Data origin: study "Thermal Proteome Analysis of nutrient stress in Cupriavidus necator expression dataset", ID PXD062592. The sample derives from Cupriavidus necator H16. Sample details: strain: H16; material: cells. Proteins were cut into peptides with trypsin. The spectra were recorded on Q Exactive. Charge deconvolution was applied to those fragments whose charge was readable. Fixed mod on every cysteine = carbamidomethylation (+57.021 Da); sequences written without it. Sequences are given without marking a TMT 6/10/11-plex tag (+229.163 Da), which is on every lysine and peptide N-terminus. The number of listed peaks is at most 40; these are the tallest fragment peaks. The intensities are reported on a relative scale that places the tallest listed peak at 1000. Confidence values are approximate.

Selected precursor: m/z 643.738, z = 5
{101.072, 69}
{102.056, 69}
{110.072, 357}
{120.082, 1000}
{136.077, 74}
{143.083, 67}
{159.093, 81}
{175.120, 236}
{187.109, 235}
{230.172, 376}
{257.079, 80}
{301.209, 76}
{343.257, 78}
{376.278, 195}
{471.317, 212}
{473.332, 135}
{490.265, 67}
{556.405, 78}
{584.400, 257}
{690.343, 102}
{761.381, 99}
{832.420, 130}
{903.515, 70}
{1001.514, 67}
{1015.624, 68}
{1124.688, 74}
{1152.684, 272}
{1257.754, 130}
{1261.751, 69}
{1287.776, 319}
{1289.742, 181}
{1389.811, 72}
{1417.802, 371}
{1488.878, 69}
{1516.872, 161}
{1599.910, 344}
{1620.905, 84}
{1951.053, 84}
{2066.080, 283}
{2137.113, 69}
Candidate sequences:
1) DKLEAHHQVTFADDAFVAAAELSDR - almost certain
Formula: C136[13C]8H222N36[15N]2O45
Intensity explained: 68%
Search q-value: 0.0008
Protein match: ATP-dependent Clp protease ATP-binding subunit (clpC2, Q0K1F3)
Location: 443-467
Taxon: Cupriavidus necator
Measured neutral mass: 3213.654 Da
Residues the ladder does not order: D1-A5, T10-D13, F16-V17, A20-E21, L22-D24
Ion assignments:
{101.072, 69} [imm(Q)]
{102.056, 69} [imm(E)]
{110.072, 357} [imm(H)]
{120.082, 1000} [imm(F)]
{136.077, 74} [n/a]
{143.083, 67} [internal AA]
{159.093, 81} [n/a]
{175.120, 236} [y1+]
{187.109, 235} [n/a]
{230.172, 376} [cleaved tag]
{257.079, 80} [n/a]
{301.209, 76} [n/a]
{343.257, 78} [n/a]
{376.278, 195} [n/a]
{471.317, 212} [n/a]
{473.332, 135} [n/a]
{490.265, 67} [y4+]
{556.405, 78} [n/a]
{584.400, 257} [n/a]
{690.343, 102} [y6+]
{761.381, 99} [y7+]
{832.420, 130} [y8+]
{903.515, 70} [n/a]
{1001.514, 67} [n/a]
{1015.624, 68} [b5+]
{1124.688, 74} [a6+]
{1152.684, 272} [b6+]
{1257.754, 130} [n/a]
{1261.751, 69} [a7+]
{1287.776, 319} [n/a]
{1289.742, 181} [b7+]
{1389.811, 72} [a8+]
{1417.802, 371} [b8+]
{1488.878, 69} [a9+]
{1516.872, 161} [b9+]
{1599.910, 344} [b10-H2O+]
{1620.905, 84} [n/a]
{1951.053, 84} [b13+]
{2066.080, 283} [b14+]
{2137.113, 69} [b15+]